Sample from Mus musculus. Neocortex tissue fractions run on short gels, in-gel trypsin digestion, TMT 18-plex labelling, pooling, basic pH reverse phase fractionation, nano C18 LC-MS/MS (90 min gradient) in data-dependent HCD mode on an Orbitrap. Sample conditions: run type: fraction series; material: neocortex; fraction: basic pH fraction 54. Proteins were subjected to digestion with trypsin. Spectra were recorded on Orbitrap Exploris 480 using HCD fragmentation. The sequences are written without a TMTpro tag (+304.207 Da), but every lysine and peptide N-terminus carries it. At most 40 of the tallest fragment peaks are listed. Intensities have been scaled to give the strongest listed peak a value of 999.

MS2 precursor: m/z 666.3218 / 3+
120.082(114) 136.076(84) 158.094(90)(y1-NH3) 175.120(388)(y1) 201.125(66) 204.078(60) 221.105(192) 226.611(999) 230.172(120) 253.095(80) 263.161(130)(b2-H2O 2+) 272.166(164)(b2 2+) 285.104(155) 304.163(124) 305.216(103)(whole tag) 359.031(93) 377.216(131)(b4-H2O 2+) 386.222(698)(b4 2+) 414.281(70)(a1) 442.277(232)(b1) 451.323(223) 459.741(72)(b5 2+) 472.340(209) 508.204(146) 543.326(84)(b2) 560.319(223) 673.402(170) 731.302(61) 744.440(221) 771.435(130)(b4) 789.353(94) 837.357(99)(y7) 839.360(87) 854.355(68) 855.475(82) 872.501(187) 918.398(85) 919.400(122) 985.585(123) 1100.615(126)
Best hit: HTLDM[Oxidation]LESSQDNMR
Reliability: highly likely, 90%
Precursor error: +6.1 ppm; Matched intensity: 36%; From protein: Inactive phospholipase C-like protein 2 (Plcl2, Q8K394); Location: 256-269; Order taken from the database: L3-D4, L6-E7, S8-M13